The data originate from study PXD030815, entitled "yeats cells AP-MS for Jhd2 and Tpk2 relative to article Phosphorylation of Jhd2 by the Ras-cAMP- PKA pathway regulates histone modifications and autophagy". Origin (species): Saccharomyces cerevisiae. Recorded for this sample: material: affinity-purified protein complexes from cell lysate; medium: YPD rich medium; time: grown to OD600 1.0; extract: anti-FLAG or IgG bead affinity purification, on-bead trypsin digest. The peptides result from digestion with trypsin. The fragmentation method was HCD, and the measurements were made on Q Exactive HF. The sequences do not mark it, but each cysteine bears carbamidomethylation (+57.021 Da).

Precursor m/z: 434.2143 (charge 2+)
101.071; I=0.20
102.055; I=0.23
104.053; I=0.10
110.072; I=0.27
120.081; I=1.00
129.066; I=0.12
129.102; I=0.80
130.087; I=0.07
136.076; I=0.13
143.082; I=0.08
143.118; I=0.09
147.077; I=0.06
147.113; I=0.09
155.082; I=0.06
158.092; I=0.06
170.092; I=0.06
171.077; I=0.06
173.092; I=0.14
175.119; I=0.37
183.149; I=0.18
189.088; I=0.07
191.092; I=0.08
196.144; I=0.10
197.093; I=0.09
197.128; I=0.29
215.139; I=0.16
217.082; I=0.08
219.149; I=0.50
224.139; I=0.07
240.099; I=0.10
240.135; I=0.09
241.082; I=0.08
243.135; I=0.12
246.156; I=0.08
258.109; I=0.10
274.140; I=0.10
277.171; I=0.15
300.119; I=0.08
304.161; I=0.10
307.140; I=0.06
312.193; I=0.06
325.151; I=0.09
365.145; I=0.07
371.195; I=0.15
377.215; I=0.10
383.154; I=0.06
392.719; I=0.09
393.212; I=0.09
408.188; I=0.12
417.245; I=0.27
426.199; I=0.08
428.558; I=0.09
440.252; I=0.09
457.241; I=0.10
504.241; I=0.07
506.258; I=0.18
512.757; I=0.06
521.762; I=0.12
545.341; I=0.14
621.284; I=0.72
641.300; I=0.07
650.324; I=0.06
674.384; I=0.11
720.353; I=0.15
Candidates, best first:
1. FVDETTR: very high
Modified residues: none | Elemental formula: C37H58N10O14 | Share of listed intensity explained: 34% | Bonds covered: 5 of 6 | Organism: Saccharomyces cerevisiae | Neutral mass: 866.414 Da | Residues the ladder does not order: none
Ions assigned: 120.081 imm F | 621.284 y5+ | 219.149 a2+ | 175.119 y1+ | 102.055 imm E | 506.258 y4+ | 720.353 y6+ | 377.215 y3+ | 158.092 y1-NH3+
Probably co-isolated: QLEEQEKLER [z=3] - 304.161 y2+ | 371.195 b3+ | 417.245 y3+ | 545.341 y4+ | 674.384 y5+